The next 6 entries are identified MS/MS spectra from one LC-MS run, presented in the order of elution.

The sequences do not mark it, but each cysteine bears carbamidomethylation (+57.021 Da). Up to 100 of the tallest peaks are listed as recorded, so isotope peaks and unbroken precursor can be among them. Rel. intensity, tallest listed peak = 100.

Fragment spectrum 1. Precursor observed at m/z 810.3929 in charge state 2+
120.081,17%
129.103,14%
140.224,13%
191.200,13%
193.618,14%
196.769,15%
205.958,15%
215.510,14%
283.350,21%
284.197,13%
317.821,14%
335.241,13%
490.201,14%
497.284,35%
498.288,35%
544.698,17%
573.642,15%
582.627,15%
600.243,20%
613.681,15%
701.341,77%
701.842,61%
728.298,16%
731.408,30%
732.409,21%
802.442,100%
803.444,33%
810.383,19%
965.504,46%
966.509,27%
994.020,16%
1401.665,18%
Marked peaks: imm. F at 120.081; PSDHY internal at 600.243; y12²⁺ at 701.341; y12²⁺ isotope at 701.842; y6 at 731.408; y6 isotope at 732.409; y7 at 802.442; y7 isotope at 803.444; y8 at 965.504; y8 isotope at 966.509; y12 at 1401.665
Call: AFPSDHYAVESQIR [90%]

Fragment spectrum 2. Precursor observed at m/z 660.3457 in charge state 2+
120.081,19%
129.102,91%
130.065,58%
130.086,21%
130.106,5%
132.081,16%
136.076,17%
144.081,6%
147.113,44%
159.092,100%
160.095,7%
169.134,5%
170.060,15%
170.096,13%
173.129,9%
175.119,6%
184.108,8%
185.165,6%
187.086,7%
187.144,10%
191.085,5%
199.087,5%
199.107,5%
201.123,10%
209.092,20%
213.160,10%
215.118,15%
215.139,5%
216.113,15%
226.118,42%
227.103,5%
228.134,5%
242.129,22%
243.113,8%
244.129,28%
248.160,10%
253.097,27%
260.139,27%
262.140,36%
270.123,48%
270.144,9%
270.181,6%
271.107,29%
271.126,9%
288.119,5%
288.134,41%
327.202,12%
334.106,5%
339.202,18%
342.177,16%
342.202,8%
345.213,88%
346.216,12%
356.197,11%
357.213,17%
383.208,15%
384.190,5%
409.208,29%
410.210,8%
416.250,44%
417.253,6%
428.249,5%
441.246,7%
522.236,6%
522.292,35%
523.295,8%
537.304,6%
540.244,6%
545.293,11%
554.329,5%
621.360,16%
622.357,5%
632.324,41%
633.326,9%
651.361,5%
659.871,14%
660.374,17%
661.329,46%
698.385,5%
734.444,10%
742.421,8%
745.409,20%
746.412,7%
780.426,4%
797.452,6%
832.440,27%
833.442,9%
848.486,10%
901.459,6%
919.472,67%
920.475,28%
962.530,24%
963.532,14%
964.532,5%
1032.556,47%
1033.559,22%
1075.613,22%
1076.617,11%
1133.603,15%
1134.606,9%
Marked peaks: y1-H2O at 129.102; y1-NH3 at 130.086; y1-H2O isotope at 130.106; y1 at 147.113; imm. W at 159.092; imm. W isotope at 160.095; IS-CO internal at 173.129; TI-CO internal at 187.144; PT internal at 199.107; IS internal at 201.123; TI internal at 215.139; y2 at 248.160; a2 at 260.139; b2-H2O at 270.123; APT internal at 270.144; SEA internal at 288.119; b2 at 288.134; y3-H2O at 327.202; y3 at 345.213; y3 isotope at 346.216; b3-H2O at 383.208; y4 at 416.250; y4 isotope at 417.253; y5 at 545.293; y6 at 632.324; y6 isotope at 633.326; y7 at 745.409; y7 isotope at 746.412; y8 at 832.440; y8 isotope at 833.442; y9-H2O at 901.459; y9 at 919.472; y9 isotope at 920.475; y10 at 1032.556; y10 isotope at 1033.559; y11 at 1133.603; y11 isotope at 1134.606
Call: WTISSLSEAPTK [99%]
Probably mixed in: DKLNNLVLFDK, charge 2, m/z 659.87; its peaks: b2 at 244.129; y2 at 262.140; b3 at 357.213; y3 at 409.208; y4 at 522.292; y5 at 621.360; b6 at 698.385; y6 at 734.444; b7 at 797.452; y7 at 848.486; y8 at 962.530; y9 at 1075.613

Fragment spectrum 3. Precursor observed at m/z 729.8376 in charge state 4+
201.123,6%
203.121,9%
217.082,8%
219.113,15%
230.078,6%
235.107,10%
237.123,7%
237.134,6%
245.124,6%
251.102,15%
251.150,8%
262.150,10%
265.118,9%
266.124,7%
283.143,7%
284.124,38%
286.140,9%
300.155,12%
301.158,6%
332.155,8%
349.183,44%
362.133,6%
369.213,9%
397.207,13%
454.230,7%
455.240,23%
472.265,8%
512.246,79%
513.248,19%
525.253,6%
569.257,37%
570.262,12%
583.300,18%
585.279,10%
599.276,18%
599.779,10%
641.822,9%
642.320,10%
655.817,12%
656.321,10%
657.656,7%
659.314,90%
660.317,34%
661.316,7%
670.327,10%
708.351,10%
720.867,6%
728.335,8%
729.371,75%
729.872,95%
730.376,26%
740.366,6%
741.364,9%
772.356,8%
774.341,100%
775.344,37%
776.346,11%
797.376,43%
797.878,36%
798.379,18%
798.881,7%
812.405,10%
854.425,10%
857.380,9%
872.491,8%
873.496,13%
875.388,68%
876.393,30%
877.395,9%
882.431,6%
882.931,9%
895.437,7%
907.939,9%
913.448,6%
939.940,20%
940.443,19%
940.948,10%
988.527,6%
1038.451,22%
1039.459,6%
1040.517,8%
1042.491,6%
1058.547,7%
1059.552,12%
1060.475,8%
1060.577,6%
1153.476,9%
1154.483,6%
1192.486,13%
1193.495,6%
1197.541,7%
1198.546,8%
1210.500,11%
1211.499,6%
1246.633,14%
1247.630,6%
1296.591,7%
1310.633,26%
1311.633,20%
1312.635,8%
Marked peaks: TD internal at 217.082; b2 at 219.113; YT-CO internal at 237.123; VH internal at 237.134; y2-NH3 at 245.124; YS internal at 251.102; HL internal at 251.150; y2 at 262.150; YT internal at 265.118; HQ internal at 266.124; b5-H2O²⁺ at 283.143; PAD internal at 284.124; DIG internal at 286.140; ADI internal at 300.155; y3-NH3 at 332.155; y3 at 349.183; LPAD internal at 397.207; PADIG internal at 454.230; b4 at 455.240; y4 at 512.246; y4 isotope at 513.248; PADIGD internal at 569.257; PADIGD internal isotope at 570.262; b5 at 583.300; b11²⁺ at 599.276; b11²⁺ isotope at 599.779; b12²⁺ at 655.817; b12²⁺ isotope at 656.321; y5 at 659.314; y5 isotope at 660.317; y5 2nd isotope at 661.316; b6 at 670.327; b7 at 741.364; y6 at 774.341; y6 isotope at 775.344; y6 2nd isotope at 776.346; b15²⁺ at 797.376; b15²⁺ isotope at 797.878; b15²⁺ 2nd isotope at 798.379; b15²⁺ 3rd isotope at 798.881; b8 at 812.405; y7-H2O at 857.380; y7 at 875.388; y7 isotope at 876.393; y7 2nd isotope at 877.395; b17²⁺ at 882.431; b17²⁺ isotope at 882.931; b9-H2O at 895.437; b9 at 913.448; b18²⁺ at 939.940; b18²⁺ isotope at 940.443; b18²⁺ 2nd isotope at 940.948; y8 at 1038.451; y8 isotope at 1039.459; b10 at 1060.475; y9 at 1153.476; y9 isotope at 1154.483; y10-H2O at 1192.486; y10-H2O isotope at 1193.495; b11 at 1197.541; b11 isotope at 1198.546; y10 at 1210.500; y10 isotope at 1211.499; b12-CH4SO at 1246.633; b12-CH4SO isotope at 1247.630; b12 at 1310.633; b12 isotope at 1311.633; b12 2nd isotope at 1312.635
Call: AFVHQSAATM(+15.99)HLPADIGDYTDFYSSR [99%]

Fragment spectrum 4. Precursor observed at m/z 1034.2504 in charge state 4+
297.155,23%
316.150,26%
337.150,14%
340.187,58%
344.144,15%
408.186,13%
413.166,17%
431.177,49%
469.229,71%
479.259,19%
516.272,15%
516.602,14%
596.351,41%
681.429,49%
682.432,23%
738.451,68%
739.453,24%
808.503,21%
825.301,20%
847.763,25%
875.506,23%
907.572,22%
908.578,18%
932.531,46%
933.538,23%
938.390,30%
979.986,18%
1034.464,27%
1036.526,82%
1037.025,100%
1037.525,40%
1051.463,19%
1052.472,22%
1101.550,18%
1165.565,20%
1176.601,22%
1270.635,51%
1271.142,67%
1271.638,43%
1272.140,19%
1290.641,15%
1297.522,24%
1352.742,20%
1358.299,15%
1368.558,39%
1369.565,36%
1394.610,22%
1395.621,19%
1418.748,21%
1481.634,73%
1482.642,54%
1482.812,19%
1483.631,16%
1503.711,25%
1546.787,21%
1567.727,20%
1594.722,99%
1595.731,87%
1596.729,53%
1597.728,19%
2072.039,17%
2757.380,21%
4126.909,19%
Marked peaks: PQA internal at 297.155; b3 at 316.150; PLE internal at 340.187; LDD internal at 344.144; b4-H2O at 413.166; b4 at 431.177; PLEE internal at 469.229; y14³⁺ at 516.272; y14³⁺ isotope at 516.602; y6 at 681.429; y6 isotope at 682.432; y7 at 738.451; y7 isotope at 739.453; y8 at 875.506; y9 at 932.531; y9 isotope at 933.538; y19²⁺ at 1036.526; y19²⁺ isotope at 1037.025; y19²⁺ 2nd isotope at 1037.525; y21²⁺ at 1165.565; y11 at 1176.601; y23²⁺ at 1270.635; y23²⁺ isotope at 1271.142; y23²⁺ 2nd isotope at 1271.638; y23²⁺ 3rd isotope at 1272.140; b11 at 1297.522; b12 at 1368.558; b12 isotope at 1369.565; b13 at 1481.634; b13 isotope at 1482.642; y14 at 1546.787; b14 at 1594.722; b14 isotope at 1595.731; b14 2nd isotope at 1596.729; b14 3rd isotope at 1597.728; y19 at 2072.039
Call: SLDDLDEEENHALLPLEEPQATQELQEDGHGPPQVIK [90%]

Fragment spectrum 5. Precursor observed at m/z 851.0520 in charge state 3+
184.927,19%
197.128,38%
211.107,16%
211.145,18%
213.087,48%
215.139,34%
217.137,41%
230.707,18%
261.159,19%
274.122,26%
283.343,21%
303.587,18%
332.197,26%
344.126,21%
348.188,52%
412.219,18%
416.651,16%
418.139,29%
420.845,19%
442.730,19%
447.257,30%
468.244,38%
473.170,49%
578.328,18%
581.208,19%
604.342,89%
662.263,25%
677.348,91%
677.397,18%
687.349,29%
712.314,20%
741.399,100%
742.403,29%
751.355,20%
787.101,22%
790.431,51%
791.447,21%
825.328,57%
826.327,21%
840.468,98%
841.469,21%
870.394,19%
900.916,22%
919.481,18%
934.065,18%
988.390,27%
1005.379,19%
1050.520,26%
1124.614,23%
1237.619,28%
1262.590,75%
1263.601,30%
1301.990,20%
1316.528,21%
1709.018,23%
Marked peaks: a2 at 217.137; PDM internal at 344.126; y3 at 348.188; CEQ internal at 418.139; y4 at 447.257; PDME internal at 473.170; b5 at 662.263; y6 at 677.348; y7 at 790.431; b6 at 825.328; b6 isotope at 826.327; y8 at 919.481; b7 at 988.390; y9 at 1050.520; y11 at 1262.590; y11 isotope at 1263.601
Call: MLCEQYYLTSPDMEITEVNSK [99%]

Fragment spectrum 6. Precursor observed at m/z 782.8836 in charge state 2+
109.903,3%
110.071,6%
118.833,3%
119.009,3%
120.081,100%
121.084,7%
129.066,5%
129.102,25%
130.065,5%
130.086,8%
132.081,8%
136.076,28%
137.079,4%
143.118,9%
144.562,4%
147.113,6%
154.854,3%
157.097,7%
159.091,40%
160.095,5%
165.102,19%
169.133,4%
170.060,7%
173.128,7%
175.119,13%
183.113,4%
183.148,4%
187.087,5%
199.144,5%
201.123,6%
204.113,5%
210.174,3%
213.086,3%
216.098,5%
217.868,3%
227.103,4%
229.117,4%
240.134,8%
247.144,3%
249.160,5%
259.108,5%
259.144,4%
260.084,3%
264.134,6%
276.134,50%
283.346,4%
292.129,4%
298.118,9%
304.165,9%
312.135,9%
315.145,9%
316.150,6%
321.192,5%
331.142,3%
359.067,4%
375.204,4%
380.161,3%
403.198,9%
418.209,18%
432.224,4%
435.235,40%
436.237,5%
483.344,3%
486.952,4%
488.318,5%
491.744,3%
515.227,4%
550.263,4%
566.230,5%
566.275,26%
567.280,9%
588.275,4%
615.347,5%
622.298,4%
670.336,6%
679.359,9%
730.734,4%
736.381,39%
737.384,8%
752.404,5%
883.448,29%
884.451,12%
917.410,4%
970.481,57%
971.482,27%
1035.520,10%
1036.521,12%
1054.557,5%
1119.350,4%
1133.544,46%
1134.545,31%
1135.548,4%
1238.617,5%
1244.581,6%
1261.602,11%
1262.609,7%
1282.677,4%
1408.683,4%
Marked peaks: imm. F at 120.081; imm. F isotope at 121.084; a2 at 129.102; imm. Y at 136.076; imm. Y isotope at 137.079; b2 at 157.097; y1 at 175.119; VF internal at 247.144; QY-CO internal at 264.134; FQ internal at 276.134; QY internal at 292.129; b3 at 304.165; VFQ internal at 375.204; y3-NH3 at 418.209; b4 at 432.224; y3 at 435.235; y3 isotope at 436.237; y4 at 566.275; y4 isotope at 567.280; y10-H2O²⁺ at 622.298; y5 at 679.359; y6 at 736.381; y6 isotope at 737.384; y7 at 883.448; y7 isotope at 884.451; y8 at 970.481; y8 isotope at 971.482; y9 at 1133.544; y9 isotope at 1134.545; y9 2nd isotope at 1135.548; y10-NH3 at 1244.581; y10 at 1261.602; y10 isotope at 1262.609; y11 at 1408.683
Call: GVFQYSFGLMPYR [99%]

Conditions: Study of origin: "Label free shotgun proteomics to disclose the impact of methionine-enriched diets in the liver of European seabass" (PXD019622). The material is from Dicentrarchus labrax. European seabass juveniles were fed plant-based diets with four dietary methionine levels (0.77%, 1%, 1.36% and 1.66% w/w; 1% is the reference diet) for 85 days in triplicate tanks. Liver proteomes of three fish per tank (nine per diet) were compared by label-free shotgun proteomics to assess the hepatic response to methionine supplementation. The sample: material: liver; time: 85 days of feeding. The protease here was trypsin. Acquired on Q Exactive.